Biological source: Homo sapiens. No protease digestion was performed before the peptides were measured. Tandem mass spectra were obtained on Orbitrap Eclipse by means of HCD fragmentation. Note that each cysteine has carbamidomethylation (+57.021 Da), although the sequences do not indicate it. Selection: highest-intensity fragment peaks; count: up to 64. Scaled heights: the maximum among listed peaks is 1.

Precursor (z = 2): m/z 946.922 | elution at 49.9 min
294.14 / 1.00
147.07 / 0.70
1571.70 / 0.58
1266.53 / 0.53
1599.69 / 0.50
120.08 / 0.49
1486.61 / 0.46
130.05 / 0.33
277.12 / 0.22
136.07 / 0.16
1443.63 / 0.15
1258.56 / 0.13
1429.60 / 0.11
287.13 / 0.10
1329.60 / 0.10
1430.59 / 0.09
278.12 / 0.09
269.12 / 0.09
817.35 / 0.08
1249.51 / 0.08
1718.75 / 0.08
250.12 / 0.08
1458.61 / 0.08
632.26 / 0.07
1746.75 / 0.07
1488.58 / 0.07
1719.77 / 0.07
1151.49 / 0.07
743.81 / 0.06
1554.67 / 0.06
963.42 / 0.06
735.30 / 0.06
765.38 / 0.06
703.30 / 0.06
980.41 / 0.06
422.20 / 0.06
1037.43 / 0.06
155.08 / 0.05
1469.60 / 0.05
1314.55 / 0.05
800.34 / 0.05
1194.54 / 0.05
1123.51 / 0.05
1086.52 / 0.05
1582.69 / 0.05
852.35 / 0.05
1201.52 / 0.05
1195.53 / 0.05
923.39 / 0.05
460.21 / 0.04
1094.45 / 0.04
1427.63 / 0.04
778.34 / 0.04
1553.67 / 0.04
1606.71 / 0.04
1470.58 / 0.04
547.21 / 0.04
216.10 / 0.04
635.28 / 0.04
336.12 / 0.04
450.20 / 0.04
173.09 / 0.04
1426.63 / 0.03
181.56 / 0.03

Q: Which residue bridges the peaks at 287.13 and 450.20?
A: Delta = 163.07; match: tyrosine (Y) (residue mass 163.06).

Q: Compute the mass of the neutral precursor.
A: 1891.829 Da, from (m/z − 1.00728) × 2.

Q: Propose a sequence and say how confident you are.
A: ATNYNAGDRSTDYGIFQ
Conf.: 99%
Other candidates: nothing close

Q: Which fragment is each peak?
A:
120.08 imm(F)
130.05 y1-NH3
136.07 imm(Y)
147.07 y1
155.08 b2-H2O
173.09 b2
216.10 internal-TN
269.12 b3-H2O
277.12 y2-NH3
287.13 b3
294.14 y2
336.12 internal-DYG
422.20 a4
450.20 b4
460.21 internal-DRST
547.21 b5-NH3
635.28 b6
735.30 b14-NH3 2+
743.81 b14 2+
852.35 y15-NH3 2+
963.42 b9
1086.52 y9
1123.51 a11
1151.49 b11
1249.51 b12-NH3
1258.56 y11
1266.53 b12
1329.60 y12
1426.63 y13-NH3
1427.63 y13-NH3 13C
1429.60 b13
1443.63 y13
1458.61 a14
1469.60 b14-NH3
1486.61 b14
1571.70 a15
1582.69 b15-NH3
1599.69 b15
1606.71 y14
1746.75 b16

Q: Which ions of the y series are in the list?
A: y1, y2, y9, y11, y12, y13 and y14.